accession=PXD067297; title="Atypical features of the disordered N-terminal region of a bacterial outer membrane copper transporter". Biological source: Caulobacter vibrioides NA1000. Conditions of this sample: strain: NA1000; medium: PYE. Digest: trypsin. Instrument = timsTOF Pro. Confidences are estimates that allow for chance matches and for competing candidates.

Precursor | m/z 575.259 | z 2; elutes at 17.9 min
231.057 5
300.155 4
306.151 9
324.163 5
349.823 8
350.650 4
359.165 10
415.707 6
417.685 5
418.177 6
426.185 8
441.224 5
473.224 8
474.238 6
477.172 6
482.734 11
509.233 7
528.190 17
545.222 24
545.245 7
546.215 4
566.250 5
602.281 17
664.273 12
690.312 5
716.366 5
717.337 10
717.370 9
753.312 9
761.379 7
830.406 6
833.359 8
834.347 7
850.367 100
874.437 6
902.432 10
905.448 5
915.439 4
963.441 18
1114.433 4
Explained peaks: 545.222 y5; 753.312 y7 +AH; 850.367 y8 +P; 963.441 y9 +L; 300.155 b3 +GEL; 902.432 b9; 231.057 y2-NH3; 528.190 y5-NH3; 664.273 y6-H2O; 473.224 y9-H2O^2+; 874.437 a9; 566.250 p-H2O^2+
Best hit: GELPAHPAEND, 99%
Formula: C48H72N14O19
Bond coverage: 5 of 10
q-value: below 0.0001
Source protein: Type 1 glutamine amidotransferase (GATase1) domain protein (CCNA_00414, A0A0H3C3K7)
Position in protein: 44-54
Precursor neutral mass: 1148.503 Da
Cleavage: one end was not made by the enzyme
Residues the ladder does not order: G1-E2, A5-H6, P7-E9, N10-D11